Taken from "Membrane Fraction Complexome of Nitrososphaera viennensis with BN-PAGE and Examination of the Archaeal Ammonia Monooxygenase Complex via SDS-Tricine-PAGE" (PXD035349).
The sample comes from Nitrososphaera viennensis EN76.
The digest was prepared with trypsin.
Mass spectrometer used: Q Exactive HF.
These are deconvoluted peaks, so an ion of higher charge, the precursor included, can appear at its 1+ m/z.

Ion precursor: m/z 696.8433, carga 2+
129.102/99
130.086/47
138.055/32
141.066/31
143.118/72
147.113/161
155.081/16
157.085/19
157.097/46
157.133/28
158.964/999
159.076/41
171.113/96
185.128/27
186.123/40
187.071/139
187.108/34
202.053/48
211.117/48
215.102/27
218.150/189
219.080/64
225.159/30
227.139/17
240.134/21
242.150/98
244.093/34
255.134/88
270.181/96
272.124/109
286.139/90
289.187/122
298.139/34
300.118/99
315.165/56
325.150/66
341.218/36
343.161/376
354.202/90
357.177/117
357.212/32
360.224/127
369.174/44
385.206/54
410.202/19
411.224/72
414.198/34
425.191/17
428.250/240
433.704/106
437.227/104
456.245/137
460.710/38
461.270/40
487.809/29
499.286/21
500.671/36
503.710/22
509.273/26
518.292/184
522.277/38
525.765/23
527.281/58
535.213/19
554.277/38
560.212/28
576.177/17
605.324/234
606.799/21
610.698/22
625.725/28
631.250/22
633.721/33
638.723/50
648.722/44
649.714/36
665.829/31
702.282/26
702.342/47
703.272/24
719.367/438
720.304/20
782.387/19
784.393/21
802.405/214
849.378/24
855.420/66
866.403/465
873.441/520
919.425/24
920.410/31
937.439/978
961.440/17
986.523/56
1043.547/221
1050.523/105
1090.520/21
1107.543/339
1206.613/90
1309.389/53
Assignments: {"937.439": "y(10)", "873.441": "y(10)-CH4SO", "866.403": "y(9)", "719.367": "y(8)", "343.161": "b(4)", "1107.543": "y(12)", "428.250": "a(5)", "605.324": "y(7)", "1043.547": "y(12)-CH4SO", "802.405": "y(9)-CH4SO", "218.150": "y(2)", "518.292": "y(6)", "147.113": "y(1)", "187.071": "b(2)", "456.245": "b(5)", "360.224": "y(4)", "289.187": "y(3)", "272.124": "DVG internal", "433.704": "y(9)(2+)", "1050.523": "y(11)", "129.102": "y(1)-H2O", "242.150": "GLA internal", "270.181": "VGL internal", "171.113": "GL internal", "286.139": "b(3)", "1206.613": "y(13)", "143.118": "GL-CO internal", "325.150": "b(4)-H2O", "219.080": "AM(ox) internal", "527.281": "b(6)", "315.165": "a(4)", "986.523": "y(11)-CH4SO", "385.206": "DVGL internal", "702.342": "y(8)-NH3", "130.086": "y(1)-NH3", "157.097": "VG internal", "159.076": "a(2)", "461.270": "y(5)", "554.277": "y(12)(2+)", "460.710": "y(10)-NH3(2+)", "522.277": "y(12)-CH4SO(2+)", "341.218": "VGLA internal", "187.108": "DV-CO internal", "920.410": "y(10)-NH3", "157.133": "LA-CO internal", "215.102": "DV internal", "185.128": "LA internal", "509.273": "b(6)-H2O", "849.378": "y(9)-NH3", "919.425": "y(10)-H2O", "525.765": "y(11)(2+)", "499.286": "a(6)", "1090.520": "y(12)-NH3", "425.191": "y(9)-NH3(2+)"}
Assignment: ADVGLAM(ox)NSGTAAAK
Match probability: 99%
Other possibilities: none in contention
Mods: oxidation on M7 | Bond coverage: 13 of 14 | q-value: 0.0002 | Protein match: Potassium-transporting ATPase ATP-binding subunit (kdpB, A0A060HPD2) | Location: 567-581 | Precursor neutral mass: 1391.672 Da